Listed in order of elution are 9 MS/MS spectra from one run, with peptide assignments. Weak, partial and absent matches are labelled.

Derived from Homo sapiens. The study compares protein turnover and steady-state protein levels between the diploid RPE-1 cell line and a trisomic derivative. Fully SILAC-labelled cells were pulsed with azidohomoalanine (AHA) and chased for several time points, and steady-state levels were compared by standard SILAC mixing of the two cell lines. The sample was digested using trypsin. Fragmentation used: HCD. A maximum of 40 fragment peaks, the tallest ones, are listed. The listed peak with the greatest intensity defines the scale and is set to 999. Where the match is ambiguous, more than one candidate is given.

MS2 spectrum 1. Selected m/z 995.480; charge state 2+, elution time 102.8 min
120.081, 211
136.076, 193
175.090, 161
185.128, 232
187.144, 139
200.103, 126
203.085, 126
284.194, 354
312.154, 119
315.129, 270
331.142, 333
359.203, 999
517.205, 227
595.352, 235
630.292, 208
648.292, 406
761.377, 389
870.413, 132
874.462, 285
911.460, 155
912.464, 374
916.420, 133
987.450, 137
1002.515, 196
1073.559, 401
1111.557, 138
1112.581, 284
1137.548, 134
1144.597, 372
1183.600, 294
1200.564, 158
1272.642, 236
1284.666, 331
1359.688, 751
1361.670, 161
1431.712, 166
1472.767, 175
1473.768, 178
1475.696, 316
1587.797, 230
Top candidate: AMQADISQAAQILSSDPSR picked at isotope +1 0.90
Formula: C81H137N25O31S
From protein: Lamina-associated polypeptide 2, isoform alpha (TMPO, P42166)
Identified fragments: a2 = 175.090, int. QA = 200.103, b2 = 203.085, int. QAD = 315.129, b3 = 331.142, y3 = 359.203, b5 = 517.205, b6 = 630.292, y6 = 648.292, y7 = 761.377, y8 = 874.462, b9 = 916.420, b10 = 987.450, y9 = 1002.515, y10 = 1073.559, y11 = 1144.597, y12 = 1272.642, y13 = 1359.688, y14 = 1472.767, y14 isotope = 1473.768, y15 = 1587.797

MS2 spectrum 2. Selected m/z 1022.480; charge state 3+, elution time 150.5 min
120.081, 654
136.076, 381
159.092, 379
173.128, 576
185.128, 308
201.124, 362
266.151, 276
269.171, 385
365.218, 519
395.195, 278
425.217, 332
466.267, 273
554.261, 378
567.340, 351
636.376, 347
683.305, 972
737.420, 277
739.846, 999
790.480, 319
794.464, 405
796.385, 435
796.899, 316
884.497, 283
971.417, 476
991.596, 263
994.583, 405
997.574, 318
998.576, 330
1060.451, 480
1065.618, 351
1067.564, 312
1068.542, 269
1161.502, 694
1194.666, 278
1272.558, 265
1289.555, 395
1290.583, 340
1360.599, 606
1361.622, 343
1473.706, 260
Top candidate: YGGQEHLDAPPAELLLAQTEDYVEYSR picked at isotope +1 0.90
Formula: C136H202N34O47
From protein: Pre-mRNA-splicing factor SLU7 (SLU7, O95391)
Identified fragments: Imm-Y = 136.076, int. LA = 185.128, int. APP = 266.151, y3 = 425.217, y4 = 554.261, b13 2+ = 683.305, b14 2+ = 739.846, b15 2+ = 796.385, b9 = 971.417, y8 = 1060.451, y9 = 1161.502, y10-NH3 = 1272.558, y10 = 1289.555, y11 = 1360.599, y12 = 1473.706

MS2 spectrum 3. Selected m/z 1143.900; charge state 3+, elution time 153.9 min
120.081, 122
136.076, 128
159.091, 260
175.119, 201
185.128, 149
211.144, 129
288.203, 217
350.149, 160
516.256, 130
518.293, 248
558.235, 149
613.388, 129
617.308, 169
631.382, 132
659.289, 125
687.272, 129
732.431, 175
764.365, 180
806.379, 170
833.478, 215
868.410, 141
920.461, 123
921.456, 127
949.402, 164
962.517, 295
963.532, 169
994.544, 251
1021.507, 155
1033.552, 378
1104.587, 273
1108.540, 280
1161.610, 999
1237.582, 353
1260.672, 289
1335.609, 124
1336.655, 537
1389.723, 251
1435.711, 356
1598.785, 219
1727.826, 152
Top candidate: YWSQQIEESTTVVTTQSAEVGAAETTLTELR picked at isotope +1 0.90
Formula: C147H234N38O56
From protein: Keratin, type I cytoskeletal 18 (KRT18, P05783)
Identified fragments: Imm-Y = 136.076, Imm-W = 159.091, y1 = 175.119, y2 = 288.203, b2 = 350.149, y4 = 518.293, y5 = 631.382, y6 = 732.431, b6 = 806.379, y7 = 833.478, y8 = 962.517, y9 = 1033.552, y10 = 1104.587, y11 = 1161.610, y12 = 1260.672, y13 = 1389.723

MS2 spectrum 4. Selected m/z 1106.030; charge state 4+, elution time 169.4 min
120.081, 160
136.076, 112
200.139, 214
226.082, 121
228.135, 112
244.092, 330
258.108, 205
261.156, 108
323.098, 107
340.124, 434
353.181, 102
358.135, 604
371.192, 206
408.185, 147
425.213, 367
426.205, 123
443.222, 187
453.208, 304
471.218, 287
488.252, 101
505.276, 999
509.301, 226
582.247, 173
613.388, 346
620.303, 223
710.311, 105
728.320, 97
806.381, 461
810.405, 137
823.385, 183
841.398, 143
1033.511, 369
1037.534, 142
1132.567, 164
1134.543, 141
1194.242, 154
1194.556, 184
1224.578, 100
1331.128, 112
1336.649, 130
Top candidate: ENNIEQIYPVNAISFHNIHNTFATGGSDGFVNIWDPFNK picked at isotope +1 0.45; else ENNIEQIYPVN[Deamidated]AISFHNIHNTFATGGSDGFVNIWDPFNK 0.15; else ENNIEQIYPVNAISFHNIHN[Deamidated]TFATGGSDGFVNIWDPFNK 0.15; else ENNIEQIYPVNAISFHN[Deamidated]IHNTFATGGSDGFVNIWDPFNK 0.15
From protein: Mitotic checkpoint protein BUB3 (BUB3, O43684)
Identified fragments, assuming the first: Imm-F = 120.081, Imm-Y = 136.076, int. NI-CO = 200.139, b2-H2O = 226.082, int. NI = 228.135, b2 = 244.092, int. EQ = 258.108, y2 = 261.156, b3-H2O = 340.124, int. IEQ-H2O = 353.181, b3 = 358.135, int. IEQ = 371.192, a4 = 443.222, b4-H2O = 453.208, b4 = 471.218, y4-NH3 = 488.252, y4 = 505.276, b5-H2O = 582.247, y5 = 620.303, b6-H2O = 710.311, b6 = 728.320, y6 = 806.381, b7-H2O = 823.385, b7 = 841.398, y8 = 1033.511, y9 = 1132.567

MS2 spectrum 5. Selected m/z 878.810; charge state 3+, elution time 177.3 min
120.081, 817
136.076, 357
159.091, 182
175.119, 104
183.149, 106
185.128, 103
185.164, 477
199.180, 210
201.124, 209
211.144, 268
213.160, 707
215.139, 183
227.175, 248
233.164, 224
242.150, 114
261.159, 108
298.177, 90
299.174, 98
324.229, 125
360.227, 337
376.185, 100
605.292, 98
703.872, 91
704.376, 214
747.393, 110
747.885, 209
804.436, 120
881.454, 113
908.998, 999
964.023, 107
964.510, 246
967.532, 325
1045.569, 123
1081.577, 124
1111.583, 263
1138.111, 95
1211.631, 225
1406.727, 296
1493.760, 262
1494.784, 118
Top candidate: IVFLDTQ[Deamidated]PILSPSILDHLINNDR 0.85
Formula: C119H192N30O37
From protein: Nonsense-mediated mRNA decay factor SMG9 (SMG9, Q9H0W8)
Identified fragments: Imm-F = 120.081, y1 = 175.119, int. PI-CO = 183.149, a2 = 185.164, int. IL-CO = 199.180, int. LS = 201.124, int. PI = 211.144, b2 = 213.160, int. IL = 227.175, int. FL-CO = 233.164, int. FL = 261.159, int. LSP = 298.177, int. PIL = 324.229, b3 = 360.227, int. FLD = 376.185, y12 2+ = 703.872, y13 2+ = 747.393, y7 = 881.454, y16 2+ = 908.998, y17-H2O 2+ = 964.510, y20 2+ = 1138.111, y21 2+ = 1211.631, y12 = 1406.727, y13 = 1493.760

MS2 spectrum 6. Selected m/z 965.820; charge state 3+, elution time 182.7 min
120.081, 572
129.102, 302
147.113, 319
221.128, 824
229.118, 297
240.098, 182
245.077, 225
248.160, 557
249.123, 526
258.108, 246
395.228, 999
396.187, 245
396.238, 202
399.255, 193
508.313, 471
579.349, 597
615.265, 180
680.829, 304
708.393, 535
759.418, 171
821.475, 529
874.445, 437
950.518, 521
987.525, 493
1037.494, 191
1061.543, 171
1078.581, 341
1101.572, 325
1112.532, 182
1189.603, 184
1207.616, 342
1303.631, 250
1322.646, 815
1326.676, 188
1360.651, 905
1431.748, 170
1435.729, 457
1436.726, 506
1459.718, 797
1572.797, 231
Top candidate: TFFILHDINSDGVLDEQELEALFTK picked at isotope +1 0.90
Formula: C132H200N30O43
From protein: Nucleobindin-1 (NUCB1, Q02818)
Identified fragments: Imm-F = 120.081, y1-H2O = 129.102, y1 = 147.113, a2 = 221.128, int. DI = 229.118, int. EQ-H2O = 240.098, int. DE = 245.077, y2 = 248.160, b2 = 249.123, int. EQ = 258.108, y3 = 395.228, b3 = 396.187, y4 = 508.313, y5 = 579.349, b12 2+ = 680.829, y6 = 708.393, b6 = 759.418, y7 = 821.475, b7 = 874.445, y8 = 950.518, b8 = 987.525, b18 2+ = 1037.494, y9-NH3 = 1061.543, y9 = 1078.581, b9 = 1101.572, y10-H2O = 1189.603, y10 = 1207.616, b11 = 1303.631, y11 = 1322.646, b12 = 1360.651, y12 = 1435.729, y12 isotope = 1436.726, b13 = 1459.718, b14 = 1572.797

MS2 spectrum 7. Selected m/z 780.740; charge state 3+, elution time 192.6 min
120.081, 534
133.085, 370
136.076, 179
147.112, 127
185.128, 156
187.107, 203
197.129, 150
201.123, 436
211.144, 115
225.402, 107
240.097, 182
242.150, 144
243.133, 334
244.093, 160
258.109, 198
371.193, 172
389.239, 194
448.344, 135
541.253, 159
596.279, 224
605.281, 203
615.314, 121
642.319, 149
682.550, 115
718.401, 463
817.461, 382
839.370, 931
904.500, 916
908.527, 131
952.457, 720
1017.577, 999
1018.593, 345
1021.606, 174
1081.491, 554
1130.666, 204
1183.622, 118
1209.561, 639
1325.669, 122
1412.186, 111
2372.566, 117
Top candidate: LHDMVDQLEQILSVSELLEK picked at isotope +1 0.90
Formula: C102H171N25O35S
From protein: NBAS subunit of NRZ tethering complex (NBAS, A2RRP1)
Identified fragments: y1 = 147.112, int. SV = 187.107, int. LS = 201.123, int. EQ-H2O = 240.097, int. QL = 242.150, int. LE = 243.133, int. DQ = 244.093, int. EQ = 258.109, int. QLE = 371.193, y3 = 389.239, b9 2+ = 541.253, b5 = 596.279, b10 2+ = 605.281, y6 = 718.401, y7 = 817.461, b7 = 839.370, y8 = 904.500, b8 = 952.457, y9 = 1017.577, b9 = 1081.491, y10 = 1130.666, b10 = 1209.561

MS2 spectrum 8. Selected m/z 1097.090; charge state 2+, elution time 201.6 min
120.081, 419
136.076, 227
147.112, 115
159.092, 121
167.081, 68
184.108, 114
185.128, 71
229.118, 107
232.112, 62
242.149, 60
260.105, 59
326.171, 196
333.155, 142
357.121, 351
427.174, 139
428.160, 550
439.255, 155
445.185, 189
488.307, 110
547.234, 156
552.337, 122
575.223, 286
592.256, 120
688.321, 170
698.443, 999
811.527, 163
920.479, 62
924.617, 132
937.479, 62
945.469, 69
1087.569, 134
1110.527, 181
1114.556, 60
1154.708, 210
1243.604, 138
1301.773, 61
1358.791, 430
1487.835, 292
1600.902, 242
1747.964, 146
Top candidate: QMNAFLEGFTELLPIDLIK picked at isotope +1 0.90
Formula: C102H162N22O29S
From protein: E3 ubiquitin-protein ligase NEDD4-like (NEDD4L, Q96PU5)
Identified fragments: Imm-F = 120.081, y1 = 147.112, int. ID = 229.118, a2 = 232.112, b2 = 260.105, int. PID = 326.171, int. NAF = 333.155, b3-NH3 = 357.121, b4-H2O = 427.174, b4-NH3 = 428.160, int. LPID = 439.255, b4 = 445.185, y4 = 488.307, int. PIDLI = 552.337, b5-NH3 = 575.223, b5 = 592.256, b6-NH3 = 688.321, y6 = 698.443, y7 = 811.527, y8 = 924.617, prec-H2O 2+ = 1087.569, y10 = 1154.708, y11 = 1301.773, y12 = 1358.791, y13 = 1487.835, y14 = 1600.902, y15 = 1747.964

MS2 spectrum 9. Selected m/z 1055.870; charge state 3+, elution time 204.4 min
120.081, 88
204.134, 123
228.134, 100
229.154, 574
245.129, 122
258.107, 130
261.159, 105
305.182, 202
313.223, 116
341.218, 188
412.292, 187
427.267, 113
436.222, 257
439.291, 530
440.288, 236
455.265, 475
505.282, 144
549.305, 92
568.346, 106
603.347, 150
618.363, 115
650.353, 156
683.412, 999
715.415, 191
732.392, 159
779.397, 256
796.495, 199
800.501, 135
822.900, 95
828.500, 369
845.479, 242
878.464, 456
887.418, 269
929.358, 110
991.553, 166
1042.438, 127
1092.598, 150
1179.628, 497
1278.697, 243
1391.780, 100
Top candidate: GLGLVYELGNEQDQQELVSTLVETLMTGK picked at isotope +1 0.90
Formula: C137H226N34O49S
From protein: Proteasome adapter and scaffold protein ECM29 (ECPAS, Q5VYK3)
Identified fragments: y2 = 204.134, b3 = 228.134, int. EQ = 258.107, y3 = 305.182, a4 = 313.223, b4 = 341.218, a5 = 412.292, y4 = 436.222, b5 = 440.288, y5 = 549.305, b6 = 603.347, y6 = 650.353, b7 = 732.392, y7 = 779.397, b8 = 845.479, y8 = 878.464, y9 = 991.553, y10 = 1092.598, y11 = 1179.628, y12 = 1278.697, y13 = 1391.780